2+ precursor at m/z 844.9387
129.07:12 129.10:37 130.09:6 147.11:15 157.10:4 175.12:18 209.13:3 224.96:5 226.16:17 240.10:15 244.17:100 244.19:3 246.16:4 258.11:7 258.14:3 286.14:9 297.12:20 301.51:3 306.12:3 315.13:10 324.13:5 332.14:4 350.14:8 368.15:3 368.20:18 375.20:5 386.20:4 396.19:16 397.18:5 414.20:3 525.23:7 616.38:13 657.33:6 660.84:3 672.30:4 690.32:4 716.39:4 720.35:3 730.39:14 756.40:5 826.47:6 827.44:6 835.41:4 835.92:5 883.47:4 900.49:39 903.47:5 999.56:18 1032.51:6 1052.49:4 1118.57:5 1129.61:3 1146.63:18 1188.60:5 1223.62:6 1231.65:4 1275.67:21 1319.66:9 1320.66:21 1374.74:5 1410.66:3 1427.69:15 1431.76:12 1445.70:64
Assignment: EQGVEFVGINTRDPK 99%
Modified residues: none; Formula: C73H117N21O25; Theoretical neutral mass: 1687.8529 Da; Bond coverage: 9 of 14; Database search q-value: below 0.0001; Residues whose order the peaks leave open: E1-Q2, G8-I9, N10-D13
Annotated peaks: 147.11 (y1); 244.17 (y2); 730.39 (y6); 900.49 (y8); 999.56 (y9); 1146.63 (y10); 1275.67 (y11); 1374.74 (y12); 1431.76 (y13); 716.39 (y13++); 258.11 (b2); 315.13 (b3); 414.20 (b4); 1445.70 (b13); 129.10 (y1-H2O); 130.09 (y1-NH3); 226.16 (y2-H2O); 883.47 (y8-NH3); 1129.61 (y10-NH3); 240.10 (b2-H2O); 297.12 (b3-H2O); 396.19 (b4-H2O); 525.23 (b5-H2O); 672.30 (b6-H2O); 657.33 (b12-NH3++); 1427.69 (b13-H2O); 386.20 (a4); 157.10 (GV internal); 286.14 (GVE internal)

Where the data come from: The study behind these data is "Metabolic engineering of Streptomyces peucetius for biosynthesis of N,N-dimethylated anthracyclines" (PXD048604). In terms of species, the sample is from Streptomyces peucetius subsp. caesius. Protease: trypsin. MS/MS on Q Exactive HF, fragmentation by HCD.